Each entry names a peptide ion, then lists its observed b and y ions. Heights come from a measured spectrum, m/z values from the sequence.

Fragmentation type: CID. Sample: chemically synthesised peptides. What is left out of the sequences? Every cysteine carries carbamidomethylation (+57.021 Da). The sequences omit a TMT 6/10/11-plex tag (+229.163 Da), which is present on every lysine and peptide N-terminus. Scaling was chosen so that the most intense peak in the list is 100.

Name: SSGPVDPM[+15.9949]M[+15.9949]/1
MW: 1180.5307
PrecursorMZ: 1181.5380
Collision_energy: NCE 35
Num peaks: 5
461.256 1 b3
657.377 5 b5
772.404 100 b6
778.311 1 y7
1016.492 2 b8

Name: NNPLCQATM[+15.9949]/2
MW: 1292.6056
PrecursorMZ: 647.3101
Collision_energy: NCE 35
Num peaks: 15
267.101 47 y2
338.138 23 y3
344.213 6 b1
458.256 42 b2
466.197 32 y4
555.309 17 b3
626.227 61 y5
668.393 70 b4
739.311 1 y6
828.424 65 b5
836.364 38 y7
950.407 5 y8
956.482 58 b6
1027.519 100 b7
1128.567 81 b8

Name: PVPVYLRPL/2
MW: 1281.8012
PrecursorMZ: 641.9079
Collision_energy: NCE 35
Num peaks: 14
229.155 6 y2
385.256 1 y3
426.291 32 b2
498.340 2 y4
527.834 100 b7++
576.361 8 b8++
622.413 13 b4
661.403 3 y5
760.472 2 y6
785.476 13 b5
857.524 64 y7
898.560 10 b6
956.593 5 y8
1054.661 12 b7

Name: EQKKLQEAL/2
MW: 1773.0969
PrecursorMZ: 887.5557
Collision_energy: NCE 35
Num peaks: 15
359.213 3 b1
460.240 1 y4
487.271 3 b2
601.397 10 b4++
644.424 7 y7++
657.939 24 b5++
708.453 19 y8++
721.969 28 b6++
786.490 100 b7++
822.008 63 b8++
844.529 8 b3
930.582 6 y6
1201.787 1 b4
1287.840 4 y7
1415.899 4 y8

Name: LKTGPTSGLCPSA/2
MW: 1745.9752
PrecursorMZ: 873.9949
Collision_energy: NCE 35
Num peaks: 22
274.140 4 y3
343.254 2 b1
434.170 4 y4
572.361 5 b7++
600.871 9 b8++
657.413 24 b9++
691.308 10 y7
700.512 6 b2
737.429 100 b10++
785.955 3 b11++
792.356 3 y8
801.560 7 b3
829.471 19 b12++
858.581 5 b4
946.430 2 y10
1047.478 1 y11
1056.682 4 b6
1143.714 3 b7
1200.735 3 b8
1313.819 11 b9
1404.735 2 y12
1473.850 7 b10